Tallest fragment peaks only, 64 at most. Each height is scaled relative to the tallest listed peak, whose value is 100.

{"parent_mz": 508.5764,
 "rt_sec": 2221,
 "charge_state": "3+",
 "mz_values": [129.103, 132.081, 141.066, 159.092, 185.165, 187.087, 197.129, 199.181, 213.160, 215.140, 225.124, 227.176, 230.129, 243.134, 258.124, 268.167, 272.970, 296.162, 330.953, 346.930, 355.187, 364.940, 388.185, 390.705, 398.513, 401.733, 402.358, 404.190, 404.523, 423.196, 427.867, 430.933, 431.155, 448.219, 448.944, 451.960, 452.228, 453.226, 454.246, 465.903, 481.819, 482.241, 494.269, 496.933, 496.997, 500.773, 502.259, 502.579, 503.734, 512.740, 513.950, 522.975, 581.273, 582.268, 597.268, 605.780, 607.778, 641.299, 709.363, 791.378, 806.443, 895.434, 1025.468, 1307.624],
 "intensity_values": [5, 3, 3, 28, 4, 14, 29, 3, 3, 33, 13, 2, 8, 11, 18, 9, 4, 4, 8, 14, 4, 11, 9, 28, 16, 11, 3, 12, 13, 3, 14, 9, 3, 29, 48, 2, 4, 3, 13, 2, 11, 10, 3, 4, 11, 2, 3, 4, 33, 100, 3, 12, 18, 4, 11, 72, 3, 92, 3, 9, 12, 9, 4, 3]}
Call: Q(+0.98)LAWEDAKENYR (very strong)
Mods: deamidation on Q1 | Formula: C67H98N18O23 | Calculated mass: 1522.7052 Da | Error: +1.4 ppm | Matched intensity: 64% | Bond coverage: 8 of 11 | Organism: Homo sapiens | Residues whose order the peaks leave open: Q1-L2, N10-R12
Marked peaks: y3 at 452.228; y4 at 581.273; y5 at 709.363; y5 2+ at 355.187; y6 2+ at 390.705; y7 at 895.434; y7 2+ at 448.219; y8 2+ at 512.740; y9 2+ at 605.780; y9 3+ at 404.190; y10 2+ at 641.299; y10 3+ at 427.867; b2 at 243.134; y8-H2O 2+ at 503.734; y9-NH3 2+ at 597.268; b2-H2O at 225.124; b3-H2O at 296.162; b4-H2O at 482.241; a2 at 215.140; parent-H2O 3+ at 502.579; internal-AW-CO at 230.129; internal-AW at 258.124; internal-WED at 431.155; imm. W at 159.092; y9 3+ isotope at 404.523

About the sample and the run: The origin of the sample is Homo sapiens. Cleaved with trypsin. Precursor fragmentation: HCD.